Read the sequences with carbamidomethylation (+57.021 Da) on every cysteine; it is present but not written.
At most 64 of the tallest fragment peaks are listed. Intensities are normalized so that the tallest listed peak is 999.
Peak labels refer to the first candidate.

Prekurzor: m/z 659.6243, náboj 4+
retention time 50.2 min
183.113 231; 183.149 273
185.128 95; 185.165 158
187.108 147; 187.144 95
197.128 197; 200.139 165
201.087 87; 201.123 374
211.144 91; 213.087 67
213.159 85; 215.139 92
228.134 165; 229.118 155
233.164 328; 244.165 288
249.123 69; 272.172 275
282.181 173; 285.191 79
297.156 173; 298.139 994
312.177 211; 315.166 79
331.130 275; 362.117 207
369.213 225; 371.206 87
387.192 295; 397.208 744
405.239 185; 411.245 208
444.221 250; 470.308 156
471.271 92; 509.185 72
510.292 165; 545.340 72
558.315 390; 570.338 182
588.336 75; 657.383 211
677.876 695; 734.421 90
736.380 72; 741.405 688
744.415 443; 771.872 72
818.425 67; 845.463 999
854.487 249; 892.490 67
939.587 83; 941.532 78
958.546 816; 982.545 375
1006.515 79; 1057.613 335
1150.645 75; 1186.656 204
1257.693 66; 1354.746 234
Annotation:
y2+ +HR: 312.177
y3+ +V: 411.245
y4+ +F: 558.315
y5+ +V: 657.383
y6+ +S: 744.415
y7+ +T: 845.463
y8+ +L: 958.546
y9+ +V: 1057.613
y10+ +E: 1186.656
y11+ +A: 1257.693
y12+ +P: 1354.746
y12++: 677.876
y13++ +L: 734.421
b3+ +KGV: 285.191
b4+ +W: 471.271
b5+ +V: 570.338
b7+ +NG: 741.405
b7++: 371.206
b8+ +L: 854.487
b9+ +Q: 982.545
b11-H2O+: 1150.645
SL-H2O internal: 183.113
LP-CO internal: 183.149
VL-CO internal: 185.165
VS internal: 187.108
LT-CO internal: 187.144
LT-H2O internal: 197.128
QV-CO internal: 200.139
AE internal: 201.087
SL internal: 201.123
LP internal: 211.144
VL internal: 213.159
LT internal: 215.139
QV internal: 228.134
EV internal: 229.118
LPA internal: 282.181
QVS-H2O internal: 297.156
PAE internal: 298.139
QVS internal: 315.166
SLPA internal: 369.213
PAEV internal: 397.208
PAEVL internal: 510.292
Top candidate: KGVWVNGLQVSLPAEVLTSVFVHR
Match confidence: very high
Alternative assignments: nothing close
Elemental formula: C122H195N33O32 | Mass error: +1.3 ppm | Intensity explained: 78% | Bonds covered: 18 of 23 | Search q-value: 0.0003 | Residues the ladder does not order: K1-V3, N6-G7, V10-S11, H23-R24

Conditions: The digestion used trypsin. Peptides were fragmented with HCD and the spectra were recorded on Q Exactive.